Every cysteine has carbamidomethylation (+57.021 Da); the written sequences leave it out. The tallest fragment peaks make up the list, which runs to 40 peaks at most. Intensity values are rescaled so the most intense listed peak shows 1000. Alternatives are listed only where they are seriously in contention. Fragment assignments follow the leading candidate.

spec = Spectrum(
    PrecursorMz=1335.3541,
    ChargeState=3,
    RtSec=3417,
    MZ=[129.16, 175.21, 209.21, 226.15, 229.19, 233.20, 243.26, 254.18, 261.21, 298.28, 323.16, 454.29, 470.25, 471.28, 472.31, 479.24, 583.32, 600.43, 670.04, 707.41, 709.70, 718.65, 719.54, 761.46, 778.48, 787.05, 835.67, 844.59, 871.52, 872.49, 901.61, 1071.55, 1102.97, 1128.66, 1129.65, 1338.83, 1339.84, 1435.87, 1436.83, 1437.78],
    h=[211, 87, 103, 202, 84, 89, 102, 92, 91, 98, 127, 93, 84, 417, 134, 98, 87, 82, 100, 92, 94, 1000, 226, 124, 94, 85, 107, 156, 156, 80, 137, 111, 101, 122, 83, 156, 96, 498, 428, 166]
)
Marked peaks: 175.21 [y1], 229.19 [y2-NH3], 233.20 [a2], 243.26 [b2-H2O], 261.21 [b2], 454.29 [y4-NH3], 471.28 [y4], 583.32 [y5-NH3], 600.43 [y5], 670.04 [y13++], 718.65 [y14++], 787.05 [y15++], 844.59 [b14++], 871.52 [y8], 872.49 [y8 13C], 1071.55 [y10], 1128.66 [y11], 1129.65 [y11 13C], 1338.83 [y13], 1339.84 [y13 13C], 1435.87 [y14], 1436.83 [y14 13C]
Match: LFNNKPDEHLDYSNIPTVVFSHPPIGTVGLTEPQAR selected as M+1 - 75%; alternatively LFNNKPDEHLDYSN[Deamidated]IPTVVFSHPPIGTVGLTEPQAR - 10%
Source protein: Glutathione reductase (gor, P06715)
Residues: 325-360
Taxon: Escherichia coli

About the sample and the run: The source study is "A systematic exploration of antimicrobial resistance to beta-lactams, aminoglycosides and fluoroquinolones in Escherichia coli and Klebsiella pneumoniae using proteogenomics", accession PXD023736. Species: Escherichia coli. Proteins were digested with trypsin. The measurements used Orbitrap Fusion Lumos as the mass spectrometer and HCD for fragmentation. Low-resolution MS/MS; allow 0.5 m/z on fragment masses.